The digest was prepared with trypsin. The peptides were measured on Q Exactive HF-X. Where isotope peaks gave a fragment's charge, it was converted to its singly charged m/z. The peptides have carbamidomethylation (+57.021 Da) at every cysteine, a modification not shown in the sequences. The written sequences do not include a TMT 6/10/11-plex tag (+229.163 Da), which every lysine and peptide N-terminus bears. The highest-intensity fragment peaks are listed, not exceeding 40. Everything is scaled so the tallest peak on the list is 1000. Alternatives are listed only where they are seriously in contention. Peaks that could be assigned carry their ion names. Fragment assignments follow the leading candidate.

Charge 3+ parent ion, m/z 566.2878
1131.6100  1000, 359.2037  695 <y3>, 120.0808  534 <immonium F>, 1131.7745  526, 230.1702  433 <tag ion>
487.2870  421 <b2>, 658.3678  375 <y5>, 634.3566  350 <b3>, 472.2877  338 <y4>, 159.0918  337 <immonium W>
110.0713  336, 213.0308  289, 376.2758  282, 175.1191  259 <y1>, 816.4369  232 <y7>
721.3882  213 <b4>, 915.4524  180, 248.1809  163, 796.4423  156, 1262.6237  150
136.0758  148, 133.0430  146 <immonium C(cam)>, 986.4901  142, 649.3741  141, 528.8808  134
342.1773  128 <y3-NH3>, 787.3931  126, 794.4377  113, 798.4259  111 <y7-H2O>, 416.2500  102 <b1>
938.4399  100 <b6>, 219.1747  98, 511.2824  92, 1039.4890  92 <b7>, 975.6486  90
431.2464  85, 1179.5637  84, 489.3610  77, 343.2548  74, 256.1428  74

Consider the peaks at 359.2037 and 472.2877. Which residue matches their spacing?
The separation is 113.0840, consistent with leucine or isoleucine (L/I) at residue mass 113.0841.

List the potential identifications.
WAFSCGTWLPSR
P(correct): 99%
Lower-ranked matches: none